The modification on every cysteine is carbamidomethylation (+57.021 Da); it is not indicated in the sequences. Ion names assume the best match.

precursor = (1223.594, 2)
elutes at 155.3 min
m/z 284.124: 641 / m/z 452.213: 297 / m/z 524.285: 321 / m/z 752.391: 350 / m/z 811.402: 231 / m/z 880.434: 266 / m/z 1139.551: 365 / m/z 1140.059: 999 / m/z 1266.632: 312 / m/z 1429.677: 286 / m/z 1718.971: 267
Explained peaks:
ion	m/z
PAD internal	284.124
b5	452.213
y4	524.285
y6	752.391
b9	880.434
y21^2	1139.551
y12	1266.632
y13	1429.677
Possible sequences:
#1 PAPADLSIDHYGLTGADLDTTFR 90%
Modifications: none
Monoisotopic mass: 2445.1812 Da
Share of listed intensity explained: 65%
Cleavages seen: 7 of 22
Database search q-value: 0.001
Species: Pseudomonas aeruginosa

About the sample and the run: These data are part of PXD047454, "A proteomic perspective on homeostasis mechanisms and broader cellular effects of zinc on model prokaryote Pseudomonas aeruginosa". The origin of the sample is Pseudomonas aeruginosa PAO1. Experimental condition: material: cells; medium: M9 minimal medium; time: 16 h (mid-log phase). Protein digestion was performed with trypsin. The instrument used was Q Exactive.